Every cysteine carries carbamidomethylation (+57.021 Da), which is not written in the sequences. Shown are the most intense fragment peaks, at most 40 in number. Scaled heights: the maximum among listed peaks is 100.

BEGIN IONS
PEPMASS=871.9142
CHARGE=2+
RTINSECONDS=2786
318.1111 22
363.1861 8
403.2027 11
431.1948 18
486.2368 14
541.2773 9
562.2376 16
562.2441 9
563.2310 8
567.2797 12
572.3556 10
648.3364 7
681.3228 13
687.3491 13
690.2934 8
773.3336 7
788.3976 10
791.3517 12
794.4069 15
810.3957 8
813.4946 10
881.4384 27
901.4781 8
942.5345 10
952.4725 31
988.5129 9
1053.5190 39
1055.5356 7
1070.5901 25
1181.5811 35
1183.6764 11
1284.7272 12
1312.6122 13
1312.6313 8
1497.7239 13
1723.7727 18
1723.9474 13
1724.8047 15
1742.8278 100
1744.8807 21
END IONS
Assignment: AMDLMQTASLNGFDTK
Match confidence: 0.99
Molecular formula: C73H119N19O26S2 | Precursor mass error: +7.1 ppm | Intensity explained: 44% | Cleavages seen: 10 of 15 | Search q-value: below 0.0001 | Organism: Chryseobacterium nematophagum | Precursor neutral mass: 1741.814 Da | Residues whose order the peaks leave open: A1-D3, G12-F13, D14-K16
Interpreted peaks: b3 318.1111, y3 363.1861, a4 403.2027, b4 431.1948, b5 562.2376, y5 567.2797, y6 681.3228, b6 690.2934, b7-H2O 773.3336, b7 791.3517, y7 794.4069, y8 881.4384, y9 952.4725, y10 1053.5190, y11 1181.5811, y12 1312.6122
Likely interfering peptide: TQNLTIQEQLNIGIR/2 at m/z 870.98, with y5 572.3556, y7 813.4946, y8 942.5345, y9 1070.5901, y10 1183.6764, y11 1284.7272

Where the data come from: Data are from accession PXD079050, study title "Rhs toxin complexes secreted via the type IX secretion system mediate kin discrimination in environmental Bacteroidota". Organism: Chryseobacterium nematophagum. The sample: material: culture supernatant (secreted proteins); time: overnight culture; extract: TCA precipitation. The sample was digested using trypsin. Instrument of acquisition: timsTOF HT.